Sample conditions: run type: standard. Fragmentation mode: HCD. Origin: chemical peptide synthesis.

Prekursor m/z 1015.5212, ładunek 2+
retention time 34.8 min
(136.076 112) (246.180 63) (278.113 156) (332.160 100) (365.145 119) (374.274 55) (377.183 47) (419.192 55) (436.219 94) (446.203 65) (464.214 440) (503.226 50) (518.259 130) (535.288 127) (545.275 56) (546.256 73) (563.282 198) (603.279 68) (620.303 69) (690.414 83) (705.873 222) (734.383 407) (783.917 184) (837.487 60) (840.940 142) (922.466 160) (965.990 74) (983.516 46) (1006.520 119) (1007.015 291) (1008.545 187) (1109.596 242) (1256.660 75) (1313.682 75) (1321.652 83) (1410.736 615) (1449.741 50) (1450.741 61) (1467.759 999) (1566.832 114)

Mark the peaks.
{"y2 +VK": 246.180, "y3 +K": 374.274, "y6 +STQ": 690.414, "y7 +F": 837.487, "y9 +GN": 1008.545, "y10 +T": 1109.596, "y11 +F": 1256.660, "y12 +G": 1313.682, "y13 +P": 1410.736, "y13²⁺": 705.873, "y14 +G": 1467.759, "y14²⁺": 734.383, "y15 +V": 1566.832, "y15²⁺": 783.917, "y16²⁺ +N": 840.940, "y17²⁺ +Y": 922.466, "y18²⁺ +S": 965.990, "b4": 464.214, "b5 +V": 563.282, "b6 +G": 620.303, "y14-H2O": 1449.741, "y14-NH3": 1450.741, "b3-H2O": 332.160, "b4-H2O": 446.203, "b5-H2O": 545.275, "b5-NH3": 546.256, "b6-NH3": 603.279, "a4": 436.219, "a5": 535.288, "parent-H2O²⁺": 1006.520, "parent-NH3²⁺": 1007.015, "internal YN": 278.113, "internal SYN": 365.145, "internal YNV": 377.183, "immonium Y": 136.076}

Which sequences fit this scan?
VSYNVGPGFTGNFSTQKVK (prob. 99%)

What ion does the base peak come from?
The ion observed at m/z 1467.759 is y14. It represents the last 14 residues (GPGFTGNFSTQKVK), charge 1+.

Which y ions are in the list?
y2, y3, y6, y7, y9, y10, y11, y12, y13, y14, y15, y16, y17 and y18.